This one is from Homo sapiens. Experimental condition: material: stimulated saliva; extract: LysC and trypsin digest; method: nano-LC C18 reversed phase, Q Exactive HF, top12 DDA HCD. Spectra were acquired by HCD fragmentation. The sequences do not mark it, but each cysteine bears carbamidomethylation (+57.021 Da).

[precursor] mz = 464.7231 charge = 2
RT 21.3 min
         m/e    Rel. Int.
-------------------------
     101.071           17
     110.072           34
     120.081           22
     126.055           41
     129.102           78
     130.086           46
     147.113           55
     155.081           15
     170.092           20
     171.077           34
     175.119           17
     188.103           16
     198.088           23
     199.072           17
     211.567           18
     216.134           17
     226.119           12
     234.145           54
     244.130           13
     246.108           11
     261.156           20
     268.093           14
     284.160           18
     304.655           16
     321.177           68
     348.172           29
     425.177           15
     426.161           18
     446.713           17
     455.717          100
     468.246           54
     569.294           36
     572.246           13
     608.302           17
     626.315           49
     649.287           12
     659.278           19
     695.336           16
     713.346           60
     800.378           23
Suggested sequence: QSSGTFSSK
ID confidence: very strong, 99%
Modified residues: none
Precursor mass error: +2.0 ppm
Backbone bonds with an ion: 8 of 8
From protein: Alpha-2-macroglobulin (A2M, P01023)
Position in protein: 1281-1289
Precursor neutral mass: 927.432 Da
Fragment matches: {"y1+": 147.113, "y2+": 234.145, "y3+": 321.177, "y4+": 468.246, "y5+": 569.294, "y6+": 626.315, "y7+": 713.346, "y8+": 800.378, "y1-H2O+": 129.102, "y1-NH3+": 130.086, "y2-H2O+": 216.134, "y6-H2O+": 608.302, "y6-H2O++": 304.655, "y7-H2O+": 695.336, "y7-H2O++": 348.172, "b2-H2O+": 198.088, "b2-NH3+": 199.072, "a1+": 101.071, "a2+": 188.103, "precursor-H2O++": 455.717, "int. SGT": 246.108, "Imm-F": 120.081}